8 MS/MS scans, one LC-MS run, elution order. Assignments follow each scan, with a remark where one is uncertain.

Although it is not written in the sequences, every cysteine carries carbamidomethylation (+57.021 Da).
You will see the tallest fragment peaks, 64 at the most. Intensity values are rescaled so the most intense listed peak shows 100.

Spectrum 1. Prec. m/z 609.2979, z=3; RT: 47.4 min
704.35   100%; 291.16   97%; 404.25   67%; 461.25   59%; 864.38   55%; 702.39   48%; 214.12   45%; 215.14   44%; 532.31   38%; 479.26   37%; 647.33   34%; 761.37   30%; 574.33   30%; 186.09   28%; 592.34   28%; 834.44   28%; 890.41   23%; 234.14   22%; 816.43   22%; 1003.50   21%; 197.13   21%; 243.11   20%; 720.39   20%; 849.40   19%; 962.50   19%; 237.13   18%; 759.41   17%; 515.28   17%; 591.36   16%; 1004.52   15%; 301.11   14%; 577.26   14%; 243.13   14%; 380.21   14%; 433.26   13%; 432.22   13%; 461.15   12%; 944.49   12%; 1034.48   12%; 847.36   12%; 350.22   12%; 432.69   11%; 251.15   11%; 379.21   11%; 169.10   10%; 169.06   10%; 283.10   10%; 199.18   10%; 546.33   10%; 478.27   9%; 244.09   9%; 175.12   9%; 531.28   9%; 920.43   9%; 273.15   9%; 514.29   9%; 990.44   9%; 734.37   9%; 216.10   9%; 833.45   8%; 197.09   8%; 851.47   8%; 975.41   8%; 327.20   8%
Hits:
  EILHVQGGQCGN(+0.98)QIGSK (near certain, 99%)
Share of listed intensity explained: 65%; Neutral mass: 1824.872 Da; Residues whose order the peaks leave open: E1-I2, L3-V5, S16-K17
Fragment ions:
704.35   100% = y7; 291.16   97% = y3; 404.25   67% = y4; 461.25   59% = unassigned; 864.38   55% = y8; 702.39   48% = b6-H2O; 214.12   45% = unassigned; 215.14   44% = a2; 532.31   38% = y5; 479.26   37% = unassigned; 647.33   34% = y6; 761.37   30% = unassigned; 574.33   30% = b5-H2O; 186.09   28% = int. QG; 592.34   28% = b5; 834.44   28% = b8; 890.41   23% = unassigned; 234.14   22% = y2; 816.43   22% = b8-H2O; 1003.50   21% = unassigned; 197.13   21% = unassigned; 243.11   20% = int. QGG; 720.39   20% = b6; 849.40   19% = unassigned; 962.50   19% = b9; 237.13   18% = int. HV; 759.41   17% = b7-H2O; 515.28   17% = y5-NH3; 591.36   16% = unassigned; 1004.52   15% = unassigned; 301.11   14% = int. GN(+0.98)Q; 577.26   14% = unassigned; 243.13   14% = b2; 380.21   14% = b7-H2O^2; 433.26   13% = unassigned; 432.22   13% = unassigned; 461.15   12% = unassigned; 944.49   12% = b9-H2O; 1034.48   12% = unassigned; 847.36   12% = y8-NH3; 350.22   12% = int. LHV; 432.69   11% = y8^2; 251.15   11% = int. LH; 379.21   11% = unassigned; 169.10   10% = unassigned; 169.06   10% = unassigned; 283.10   10% = unassigned; 199.18   10% = unassigned; 546.33   10% = unassigned; 478.27   9% = int. LHVQ; 244.09   9% = int. N(+0.98)Q; 175.12   9% = unassigned; 531.28   9% = unassigned; 920.43   9% = unassigned; 273.15   9% = y3-H2O; 514.29   9% = y5-H2O; 990.44   9% = unassigned; 734.37   9% = unassigned; 216.10   9% = int. N(+0.98)Q-CO; 833.45   8% = unassigned; 197.09   8% = unassigned; 851.47   8% = unassigned; 975.41   8% = y9-NH3; 327.20   8% = unassigned

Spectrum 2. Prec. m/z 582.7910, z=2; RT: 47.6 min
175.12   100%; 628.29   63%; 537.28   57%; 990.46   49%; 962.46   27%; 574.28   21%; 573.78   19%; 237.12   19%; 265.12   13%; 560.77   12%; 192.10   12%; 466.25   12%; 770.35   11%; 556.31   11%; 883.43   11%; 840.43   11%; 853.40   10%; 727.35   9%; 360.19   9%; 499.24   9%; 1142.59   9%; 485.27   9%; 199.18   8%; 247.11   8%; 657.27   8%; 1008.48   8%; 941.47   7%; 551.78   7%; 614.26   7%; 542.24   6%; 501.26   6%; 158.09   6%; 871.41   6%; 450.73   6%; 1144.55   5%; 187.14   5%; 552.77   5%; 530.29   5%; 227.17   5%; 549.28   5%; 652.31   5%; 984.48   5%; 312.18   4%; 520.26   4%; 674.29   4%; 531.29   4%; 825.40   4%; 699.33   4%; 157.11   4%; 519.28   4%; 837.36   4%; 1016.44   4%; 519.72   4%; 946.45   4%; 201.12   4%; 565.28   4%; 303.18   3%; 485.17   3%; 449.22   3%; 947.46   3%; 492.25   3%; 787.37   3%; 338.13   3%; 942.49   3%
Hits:
  YTIIDAPGHR, carrying a sodium ion in place of a proton (+21.982 Da) at an undetermined site (very likely, 90%)
Neutral mass: 1163.567 Da
Fragment ions:
175.12   100% = y1; 628.29   63% = b5; 537.28   57% = y5; 990.46   49% = b9; 962.46   27% = a9; 574.28   21% = precursor-NH3^2; 573.78   19% = precursor-H2O^2; 237.12   19% = a2; 265.12   13% = b2; 560.77   12% = unassigned; 192.10   12% = unassigned; 466.25   12% = y4; 770.35   11% = y7-NH3; 556.31   11% = unassigned; 883.43   11% = y8-NH3; 840.43   11% = unassigned; 853.40   10% = b8; 727.35   9% = unassigned; 360.19   9% = b3-H2O; 499.24   9% = unassigned; 1142.59   9% = unassigned; 485.27   9% = unassigned; 199.18   8% = int. II-CO; 247.11   8% = b2-H2O; 657.27   8% = y6-NH3; 1008.48   8% = unassigned; 941.47   7% = unassigned; 551.78   7% = unassigned; 614.26   7% = unassigned; 542.24   6% = unassigned; 501.26   6% = y9^2; 158.09   6% = y1-NH3; 871.41   6% = unassigned; 450.73   6% = y8^2; 1144.55   5% = unassigned; 187.14   5% = unassigned; 552.77   5% = unassigned; 530.29   5% = unassigned; 227.17   5% = int. II; 549.28   5% = unassigned; 652.31   5% = unassigned; 984.48   5% = y9-NH3; 312.18   4% = y2; 520.26   4% = y5-NH3; 674.29   4% = y6; 531.29   4% = unassigned; 825.40   4% = a8; 699.33   4% = b6; 157.11   4% = y1-H2O; 519.28   4% = unassigned; 837.36   4% = unassigned; 1016.44   4% = unassigned; 519.72   4% = unassigned; 946.45   4% = unassigned; 201.12   4% = unassigned; 565.28   4% = unassigned; 303.18   3% = unassigned; 485.17   3% = unassigned; 449.22   3% = y4-NH3; 947.46   3% = unassigned; 492.25   3% = y9-H2O^2; 787.37   3% = unassigned; 338.13   3% = unassigned; 942.49   3% = unassigned

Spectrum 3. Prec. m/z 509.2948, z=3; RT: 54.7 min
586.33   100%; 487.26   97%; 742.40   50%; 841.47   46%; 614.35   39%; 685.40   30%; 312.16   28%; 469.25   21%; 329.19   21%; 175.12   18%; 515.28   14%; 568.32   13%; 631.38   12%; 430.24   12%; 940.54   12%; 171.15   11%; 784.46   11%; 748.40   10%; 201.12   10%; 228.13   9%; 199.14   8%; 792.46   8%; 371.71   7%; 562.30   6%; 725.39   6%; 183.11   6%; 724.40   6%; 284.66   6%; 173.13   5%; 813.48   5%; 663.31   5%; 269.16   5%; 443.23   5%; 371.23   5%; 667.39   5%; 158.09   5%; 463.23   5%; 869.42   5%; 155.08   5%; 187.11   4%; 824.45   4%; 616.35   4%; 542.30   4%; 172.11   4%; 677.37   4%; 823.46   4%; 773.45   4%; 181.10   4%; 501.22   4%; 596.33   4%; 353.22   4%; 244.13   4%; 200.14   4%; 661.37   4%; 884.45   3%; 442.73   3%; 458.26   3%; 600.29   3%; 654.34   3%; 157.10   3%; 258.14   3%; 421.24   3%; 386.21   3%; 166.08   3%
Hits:
  KVEAGQQVVVGTPGR at M+1 (very likely, 90%)
Share of listed intensity explained: 54%; Neutral mass: 1524.863 Da (M+1 peak); Residues whose order the peaks leave open: K1-Q7, P13-G14
Fragment ions:
586.33   100% = y6; 487.26   97% = y5; 742.40   50% = unassigned; 841.47   46% = unassigned; 614.35   39% = unassigned; 685.40   30% = y7; 312.16   28% = y3-NH3; 469.25   21% = y5-H2O; 329.19   21% = y3; 175.12   18% = y1; 515.28   14% = unassigned; 568.32   13% = y6-H2O; 631.38   12% = unassigned; 430.24   12% = y4; 940.54   12% = unassigned; 171.15   11% = int. VV-CO; 784.46   11% = y8; 748.40   10% = unassigned; 201.12   10% = unassigned; 228.13   9% = int. QV; 199.14   8% = int. VV; 792.46   8% = unassigned; 371.71   7% = unassigned; 562.30   6% = unassigned; 725.39   6% = unassigned; 183.11   6% = unassigned; 724.40   6% = unassigned; 284.66   6% = y6-H2O^2; 173.13   5% = unassigned; 813.48   5% = unassigned; 663.31   5% = unassigned; 269.16   5% = unassigned; 443.23   5% = unassigned; 371.23   5% = unassigned; 667.39   5% = y7-H2O; 158.09   5% = y1-NH3; 463.23   5% = unassigned; 869.42   5% = unassigned; 155.08   5% = int. PG; 187.11   4% = unassigned; 824.45   4% = unassigned; 616.35   4% = unassigned; 542.30   4% = unassigned; 172.11   4% = unassigned; 677.37   4% = unassigned; 823.46   4% = unassigned; 773.45   4% = unassigned; 181.10   4% = unassigned; 501.22   4% = unassigned; 596.33   4% = unassigned; 353.22   4% = unassigned; 244.13   4% = unassigned; 200.14   4% = int. QV-CO; 661.37   4% = unassigned; 884.45   3% = unassigned; 442.73   3% = unassigned; 458.26   3% = unassigned; 600.29   3% = unassigned; 654.34   3% = unassigned; 157.10   3% = int. VG; 258.14   3% = int. VGT; 421.24   3% = unassigned; 386.21   3% = unassigned; 166.08   3% = unassigned

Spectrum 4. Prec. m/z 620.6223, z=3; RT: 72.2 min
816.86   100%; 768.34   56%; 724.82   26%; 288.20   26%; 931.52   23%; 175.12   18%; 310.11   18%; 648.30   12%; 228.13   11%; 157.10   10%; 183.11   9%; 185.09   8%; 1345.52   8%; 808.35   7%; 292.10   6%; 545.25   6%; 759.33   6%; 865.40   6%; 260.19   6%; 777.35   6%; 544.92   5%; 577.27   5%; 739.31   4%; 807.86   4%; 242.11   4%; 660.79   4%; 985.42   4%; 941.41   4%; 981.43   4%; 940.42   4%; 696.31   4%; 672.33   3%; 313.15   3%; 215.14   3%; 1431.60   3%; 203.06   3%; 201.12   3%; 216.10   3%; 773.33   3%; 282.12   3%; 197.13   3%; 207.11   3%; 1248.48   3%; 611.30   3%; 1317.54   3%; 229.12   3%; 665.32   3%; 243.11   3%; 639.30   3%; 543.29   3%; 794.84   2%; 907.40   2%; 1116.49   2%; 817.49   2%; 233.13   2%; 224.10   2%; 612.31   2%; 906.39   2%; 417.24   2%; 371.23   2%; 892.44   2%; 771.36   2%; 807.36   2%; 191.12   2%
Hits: none found
Neutral mass: 1858.845 Da

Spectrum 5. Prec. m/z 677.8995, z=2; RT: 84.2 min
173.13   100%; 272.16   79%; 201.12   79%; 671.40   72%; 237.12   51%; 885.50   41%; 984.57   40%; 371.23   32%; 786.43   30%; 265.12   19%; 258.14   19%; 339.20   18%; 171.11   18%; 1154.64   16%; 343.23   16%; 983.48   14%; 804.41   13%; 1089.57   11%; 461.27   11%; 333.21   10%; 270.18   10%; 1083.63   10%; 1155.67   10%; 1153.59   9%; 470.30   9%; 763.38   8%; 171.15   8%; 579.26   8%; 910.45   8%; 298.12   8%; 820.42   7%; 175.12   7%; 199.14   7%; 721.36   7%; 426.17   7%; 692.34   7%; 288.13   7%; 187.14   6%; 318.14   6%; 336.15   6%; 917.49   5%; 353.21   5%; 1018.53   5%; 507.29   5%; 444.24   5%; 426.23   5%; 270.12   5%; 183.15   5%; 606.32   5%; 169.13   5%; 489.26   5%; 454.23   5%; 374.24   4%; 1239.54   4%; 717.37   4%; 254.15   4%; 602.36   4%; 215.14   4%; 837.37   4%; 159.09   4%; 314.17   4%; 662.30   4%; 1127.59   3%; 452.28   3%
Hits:
  AVTVVVDPIQSVK (likely, 75%)
  something unlisted (long shot, 25%)
Neutral mass: 1353.784 Da
Fragment ions:
173.13   100% = unassigned; 272.16   79% = b3; 201.12   79% = unassigned; 671.40   72% = y6; 237.12   51% = unassigned; 885.50   41% = y8; 984.57   40% = y9; 371.23   32% = b4; 786.43   30% = y7; 265.12   19% = unassigned; 258.14   19% = unassigned; 339.20   18% = int. PIQ; 171.11   18% = b2; 1154.64   16% = unassigned; 343.23   16% = a4; 983.48   14% = unassigned; 804.41   13% = unassigned; 1089.57   11% = unassigned; 461.27   11% = y4; 333.21   10% = y3; 270.18   10% = unassigned; 1083.63   10% = y10; 1155.67   10% = unassigned; 1153.59   9% = unassigned; 470.30   9% = b5; 763.38   8% = unassigned; 171.15   8% = unassigned; 579.26   8% = unassigned; 910.45   8% = unassigned; 298.12   8% = unassigned; 820.42   7% = unassigned; 175.12   7% = unassigned; 199.14   7% = unassigned; 721.36   7% = unassigned; 426.17   7% = unassigned; 692.34   7% = unassigned; 288.13   7% = unassigned; 187.14   6% = unassigned; 318.14   6% = unassigned; 336.15   6% = unassigned; 917.49   5% = unassigned; 353.21   5% = b4-H2O; 1018.53   5% = unassigned; 507.29   5% = unassigned; 444.24   5% = y4-NH3; 426.23   5% = int. PIQS; 270.12   5% = unassigned; 183.15   5% = unassigned; 606.32   5% = unassigned; 169.13   5% = unassigned; 489.26   5% = unassigned; 454.23   5% = int. DPIQ; 374.24   4% = unassigned; 1239.54   4% = unassigned; 717.37   4% = unassigned; 254.15   4% = b3-H2O; 602.36   4% = unassigned; 215.14   4% = unassigned; 837.37   4% = unassigned; 159.09   4% = unassigned; 314.17   4% = unassigned; 662.30   4% = unassigned; 1127.59   3% = unassigned; 452.28   3% = b5-H2O

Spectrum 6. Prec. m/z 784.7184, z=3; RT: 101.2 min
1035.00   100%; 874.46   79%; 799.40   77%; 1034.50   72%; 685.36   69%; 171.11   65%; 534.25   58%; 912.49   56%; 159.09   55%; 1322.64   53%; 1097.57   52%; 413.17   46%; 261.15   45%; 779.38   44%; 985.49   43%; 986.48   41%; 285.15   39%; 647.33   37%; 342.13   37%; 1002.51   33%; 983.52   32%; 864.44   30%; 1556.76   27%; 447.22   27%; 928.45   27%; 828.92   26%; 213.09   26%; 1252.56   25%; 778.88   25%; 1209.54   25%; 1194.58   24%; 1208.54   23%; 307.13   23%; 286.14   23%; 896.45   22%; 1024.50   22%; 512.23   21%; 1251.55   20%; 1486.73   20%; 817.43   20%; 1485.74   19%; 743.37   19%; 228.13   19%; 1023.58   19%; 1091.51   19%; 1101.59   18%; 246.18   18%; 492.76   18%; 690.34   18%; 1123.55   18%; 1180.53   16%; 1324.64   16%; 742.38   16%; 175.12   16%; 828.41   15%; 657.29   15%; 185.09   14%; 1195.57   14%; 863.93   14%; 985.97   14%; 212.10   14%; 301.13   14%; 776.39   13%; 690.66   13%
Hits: unidentified
Neutral mass: 2351.133 Da

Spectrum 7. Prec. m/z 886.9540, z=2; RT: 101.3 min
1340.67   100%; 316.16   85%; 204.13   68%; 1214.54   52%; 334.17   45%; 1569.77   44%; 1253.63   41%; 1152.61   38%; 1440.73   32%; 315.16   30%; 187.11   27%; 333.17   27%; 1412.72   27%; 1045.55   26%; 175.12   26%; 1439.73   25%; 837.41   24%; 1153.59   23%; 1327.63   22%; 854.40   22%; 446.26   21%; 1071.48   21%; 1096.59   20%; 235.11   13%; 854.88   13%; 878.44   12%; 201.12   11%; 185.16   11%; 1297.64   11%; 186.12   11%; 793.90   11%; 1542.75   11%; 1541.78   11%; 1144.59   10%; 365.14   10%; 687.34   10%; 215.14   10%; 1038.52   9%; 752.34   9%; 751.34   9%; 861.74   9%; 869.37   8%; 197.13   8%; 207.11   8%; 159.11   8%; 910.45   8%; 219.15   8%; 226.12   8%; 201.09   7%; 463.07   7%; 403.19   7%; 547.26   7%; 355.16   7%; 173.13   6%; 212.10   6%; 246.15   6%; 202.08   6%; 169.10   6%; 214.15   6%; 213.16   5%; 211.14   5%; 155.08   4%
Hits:
  VSFVSTGGGASLELLEGK and a sodium ion in place of a proton (+21.982 Da), position not fixed by the fragments (very likely, 90%)
Neutral mass: 1771.893 Da
Fragment ions:
1340.67   100% = y14; 316.16   85% = b3-H2O; 204.13   68% = y2; 1214.54   52% = unassigned; 334.17   45% = b3; 1569.77   44% = b16; 1253.63   41% = y13; 1152.61   38% = unassigned; 1440.73   32% = b15; 315.16   30% = y3-H2O; 187.11   27% = b2; 333.17   27% = y3; 1412.72   27% = unassigned; 1045.55   26% = unassigned; 175.12   26% = unassigned; 1439.73   25% = y15; 837.41   24% = y17^2; 1153.59   23% = unassigned; 1327.63   22% = b14; 854.40   22% = unassigned; 446.26   21% = y4; 1071.48   21% = unassigned; 1096.59   20% = unassigned; 235.11   13% = int. SF; 854.88   13% = unassigned; 878.44   12% = precursor-NH3^2; 201.12   11% = int. SL; 185.16   11% = unassigned; 1297.64   11% = unassigned; 186.12   11% = y2-H2O; 793.90   11% = y16^2; 1542.75   11% = unassigned; 1541.78   11% = a16; 1144.59   10% = unassigned; 365.14   10% = unassigned; 687.34   10% = unassigned; 215.14   10% = unassigned; 1038.52   9% = y10; 752.34   9% = unassigned; 751.34   9% = unassigned; 861.74   9% = unassigned; 869.37   8% = unassigned; 197.13   8% = unassigned; 207.11   8% = int. SF-CO; 159.11   8% = a2; 910.45   8% = unassigned; 219.15   8% = unassigned; 226.12   8% = unassigned; 201.09   7% = unassigned; 463.07   7% = unassigned; 403.19   7% = unassigned; 547.26   7% = unassigned; 355.16   7% = unassigned; 173.13   6% = int. SL-CO; 212.10   6% = unassigned; 246.15   6% = unassigned; 202.08   6% = unassigned; 169.10   6% = b2-H2O; 214.15   6% = unassigned; 213.16   5% = unassigned; 211.14   5% = unassigned; 155.08   4% = unassigned

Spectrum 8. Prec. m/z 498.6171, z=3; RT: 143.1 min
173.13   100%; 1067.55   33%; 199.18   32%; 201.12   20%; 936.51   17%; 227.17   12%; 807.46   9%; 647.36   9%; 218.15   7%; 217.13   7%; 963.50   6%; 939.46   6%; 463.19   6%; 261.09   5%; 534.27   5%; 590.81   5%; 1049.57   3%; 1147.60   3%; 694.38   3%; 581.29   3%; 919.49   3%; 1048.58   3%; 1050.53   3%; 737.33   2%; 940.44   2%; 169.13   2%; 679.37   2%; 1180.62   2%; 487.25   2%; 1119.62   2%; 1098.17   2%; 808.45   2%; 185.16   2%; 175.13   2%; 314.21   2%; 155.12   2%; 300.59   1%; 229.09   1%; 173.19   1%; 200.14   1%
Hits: unidentified
Neutral mass: 1492.829 Da

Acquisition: Digestion enzyme: trypsin. The mass spectrometer was Q Exactive.